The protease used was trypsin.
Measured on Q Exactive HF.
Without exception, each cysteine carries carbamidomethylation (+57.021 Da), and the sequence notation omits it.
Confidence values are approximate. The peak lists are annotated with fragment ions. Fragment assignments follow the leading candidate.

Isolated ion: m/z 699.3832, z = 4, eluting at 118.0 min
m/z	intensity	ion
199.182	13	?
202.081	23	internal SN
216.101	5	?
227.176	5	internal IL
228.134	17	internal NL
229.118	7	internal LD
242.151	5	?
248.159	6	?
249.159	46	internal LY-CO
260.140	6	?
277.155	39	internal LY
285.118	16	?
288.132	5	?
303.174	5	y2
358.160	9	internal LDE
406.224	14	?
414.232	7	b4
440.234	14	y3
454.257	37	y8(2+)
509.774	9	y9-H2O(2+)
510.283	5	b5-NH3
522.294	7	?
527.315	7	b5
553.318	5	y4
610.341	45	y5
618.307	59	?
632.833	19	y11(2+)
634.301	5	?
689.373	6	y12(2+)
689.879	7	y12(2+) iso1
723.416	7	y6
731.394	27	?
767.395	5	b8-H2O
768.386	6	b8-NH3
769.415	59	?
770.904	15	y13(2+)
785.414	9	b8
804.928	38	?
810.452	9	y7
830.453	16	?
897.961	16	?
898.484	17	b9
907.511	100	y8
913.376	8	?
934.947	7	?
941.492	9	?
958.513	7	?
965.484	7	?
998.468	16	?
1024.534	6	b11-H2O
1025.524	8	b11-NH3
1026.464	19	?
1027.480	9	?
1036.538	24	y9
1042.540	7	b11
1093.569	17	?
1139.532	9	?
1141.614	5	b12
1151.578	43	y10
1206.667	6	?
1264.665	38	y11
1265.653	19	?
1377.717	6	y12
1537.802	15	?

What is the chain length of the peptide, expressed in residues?
Residues: 26.

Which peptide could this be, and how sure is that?
  LATQIGSNLSGVLYILDEPSIGLHQR (0.99)